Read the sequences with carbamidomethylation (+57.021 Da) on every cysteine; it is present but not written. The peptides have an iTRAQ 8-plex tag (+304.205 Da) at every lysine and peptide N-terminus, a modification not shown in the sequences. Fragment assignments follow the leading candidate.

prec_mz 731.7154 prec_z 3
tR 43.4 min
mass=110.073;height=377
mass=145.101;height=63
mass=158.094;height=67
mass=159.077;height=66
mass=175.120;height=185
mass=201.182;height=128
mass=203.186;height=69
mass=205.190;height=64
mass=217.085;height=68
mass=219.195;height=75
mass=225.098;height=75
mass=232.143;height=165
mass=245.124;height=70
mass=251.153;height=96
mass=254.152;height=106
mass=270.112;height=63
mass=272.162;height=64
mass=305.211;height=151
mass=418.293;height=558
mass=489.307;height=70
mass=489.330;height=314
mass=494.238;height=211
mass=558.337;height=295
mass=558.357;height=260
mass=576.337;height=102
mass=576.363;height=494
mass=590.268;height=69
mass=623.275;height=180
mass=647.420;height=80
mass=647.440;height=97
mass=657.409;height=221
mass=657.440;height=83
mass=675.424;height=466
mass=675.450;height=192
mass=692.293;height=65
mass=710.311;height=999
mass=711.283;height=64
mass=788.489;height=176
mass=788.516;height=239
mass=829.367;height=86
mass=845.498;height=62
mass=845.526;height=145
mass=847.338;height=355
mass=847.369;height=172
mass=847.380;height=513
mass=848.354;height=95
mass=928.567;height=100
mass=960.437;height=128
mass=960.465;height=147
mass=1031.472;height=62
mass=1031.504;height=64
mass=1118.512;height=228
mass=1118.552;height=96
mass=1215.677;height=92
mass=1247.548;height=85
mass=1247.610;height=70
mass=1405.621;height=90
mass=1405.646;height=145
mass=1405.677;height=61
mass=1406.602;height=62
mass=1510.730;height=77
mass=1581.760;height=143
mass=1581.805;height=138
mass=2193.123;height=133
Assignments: immonium H 110.07 | y1-NH3+ 158.09 | internal AS 159.08 | y1+ 175.12 | internal HS 225.10 | y2-NH3+ 245.12 | intact tag 305.21 | b1+ 418.29 | b2+ 489.33 | y4+ 494.24 | b3-H2O+ 558.36 | b3+ 576.36 | y5+ 623.28 | a4+ 647.44 | b4+ 675.42 | y6-H2O+ 692.29 | y6+ 710.31 | b5+ 788.52 | y7-H2O+ 829.37 | b6+ 845.53 | y7+ 847.37 | b7-H2O+ 928.57 | y8+ 960.47 | y9+ 1031.50 | y10+ 1118.51 | b10-H2O+ 1215.68 | y11+ 1247.55 | y13+ 1405.65
Plausible peptides:
- LASVLGTESALHSEMTSR 99%
Formula: C85[13C]7H157N26[15N]O32S; Matched intensity: 58%; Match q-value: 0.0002; Protein match: Dipeptidyl aminopeptidase III (P3H1, A0ABI8ASH2); Residues whose order the peaks leave open: M15-S17

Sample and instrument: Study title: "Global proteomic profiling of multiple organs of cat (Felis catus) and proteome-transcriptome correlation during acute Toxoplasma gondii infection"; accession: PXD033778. Derived from Felis catus. Sample conditions: time: 7 days post-infection. Proteins were cut into peptides with trypsin. Data were collected on TripleTOF 5600.